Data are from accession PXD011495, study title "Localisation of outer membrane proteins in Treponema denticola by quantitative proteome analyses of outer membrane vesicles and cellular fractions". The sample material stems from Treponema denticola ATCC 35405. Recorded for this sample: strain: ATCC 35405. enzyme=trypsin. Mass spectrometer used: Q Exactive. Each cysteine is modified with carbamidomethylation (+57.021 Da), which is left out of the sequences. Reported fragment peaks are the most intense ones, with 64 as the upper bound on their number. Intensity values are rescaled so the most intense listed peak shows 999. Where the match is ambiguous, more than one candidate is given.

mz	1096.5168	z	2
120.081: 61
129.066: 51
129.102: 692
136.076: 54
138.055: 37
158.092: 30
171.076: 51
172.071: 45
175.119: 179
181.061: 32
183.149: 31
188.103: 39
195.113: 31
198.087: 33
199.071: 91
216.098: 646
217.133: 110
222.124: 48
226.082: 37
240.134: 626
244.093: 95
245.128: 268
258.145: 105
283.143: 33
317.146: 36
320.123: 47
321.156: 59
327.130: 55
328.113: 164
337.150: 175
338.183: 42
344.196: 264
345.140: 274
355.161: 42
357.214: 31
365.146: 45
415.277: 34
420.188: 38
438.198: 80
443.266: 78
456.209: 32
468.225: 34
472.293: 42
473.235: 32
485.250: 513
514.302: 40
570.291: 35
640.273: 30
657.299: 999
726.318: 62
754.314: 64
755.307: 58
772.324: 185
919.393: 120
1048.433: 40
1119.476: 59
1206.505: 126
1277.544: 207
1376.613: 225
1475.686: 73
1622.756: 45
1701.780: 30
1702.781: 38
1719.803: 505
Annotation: 175.12 is y1 +R, 338.18 is y2 +Y, 485.25 is y3 +F, 657.30 is y5 +GD, 772.32 is y6 +N(deam), 919.39 is y7 +F, 1048.43 is y8 +E, 1119.48 is y9 +A, 1206.51 is y10 +S, 1277.54 is y11 +A, 1376.61 is y12 +V, 1475.69 is y13 +V, 1622.76 is y14 +F, 1719.80 is y15 +P, 216.10 is b2 +TN, 345.14 is b3 +E, 473.24 is b4 +K, 570.29 is b5 +P, 158.09 is y1-NH3, 321.16 is y2-NH3, 468.23 is y3-NH3, 640.27 is y5-NH3, 754.31 is y6-H2O, 755.31 is y6-NH3, 1701.78 is y15-H2O, 1702.78 is y15-NH3, 198.09 is b2-H2O, 199.07 is b2-NH3, 327.13 is b3-H2O, 328.11 is b3-NH3, 456.21 is b4-NH3, 188.10 is a2, 317.15 is a3, 217.13 is internal PF-CO, 226.08 is internal NE-H2O, 240.13 is internal EK-H2O, 244.09 is internal NE, 245.13 is internal PF, 258.15 is internal EK, 320.12 is internal FN(deam)G, 344.20 is internal PFV, 357.21 is internal VVAS, 443.27 is internal PFVV, 472.29 is internal KPFV, 514.30 is internal PFVVA, 120.08 is F immonium, 136.08 is Y immonium
Rank 1: TNEKPFVVASAEFN(deam)GDFYR
Match probability: 99%
PTMs: deamidation on N14
Molecular formula: C100H142N24O32
Mass error: -1.4 ppm
Explained intensity: 82%
Backbone bonds with an ion: 16 of 18
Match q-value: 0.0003
Protein match: Peptide ABC transporter, peptide-binding protein OppA (oppA, Q73NT1)
Neutral mass: 2191.019 Da